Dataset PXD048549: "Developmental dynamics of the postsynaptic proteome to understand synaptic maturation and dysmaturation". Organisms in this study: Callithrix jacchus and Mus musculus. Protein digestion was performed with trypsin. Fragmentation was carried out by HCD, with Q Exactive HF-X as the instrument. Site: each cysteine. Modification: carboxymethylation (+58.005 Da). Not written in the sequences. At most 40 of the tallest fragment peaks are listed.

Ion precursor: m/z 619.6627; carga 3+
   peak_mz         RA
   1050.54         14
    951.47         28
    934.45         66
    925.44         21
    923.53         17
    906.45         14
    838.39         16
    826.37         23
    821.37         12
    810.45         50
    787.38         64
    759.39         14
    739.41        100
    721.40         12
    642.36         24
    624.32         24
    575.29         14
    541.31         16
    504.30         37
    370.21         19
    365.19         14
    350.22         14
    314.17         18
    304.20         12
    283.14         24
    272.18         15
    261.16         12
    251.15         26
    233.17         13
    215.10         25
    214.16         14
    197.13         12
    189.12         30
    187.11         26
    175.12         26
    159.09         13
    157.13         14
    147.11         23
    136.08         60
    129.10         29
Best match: IHVCLYFIAPTGHSLK
Reliability: 99%
Alternative assignments: -
Modified residues: only the fixed ones
Calculated mass: 1855.9655 Da
Share of listed intensity explained: 59%
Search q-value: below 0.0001
Neutral mass: 1855.966 Da
Ion assignments:
  739.41 y7+
  934.45 b7+
  787.38 b6+
  136.08 imm Y
  810.45 y8+
  129.10 y1-H2O+
  251.15 b2+
  624.32 b5+
  642.36 y6+
  147.11 y1+
  370.21 y7++
  923.53 y9+
  541.31 y5+
  906.45 a7+
  759.39 a6+
  350.22 b3+
  233.17 int(FI-CO)
  721.40 y7-H2O+
  261.16 int(FI)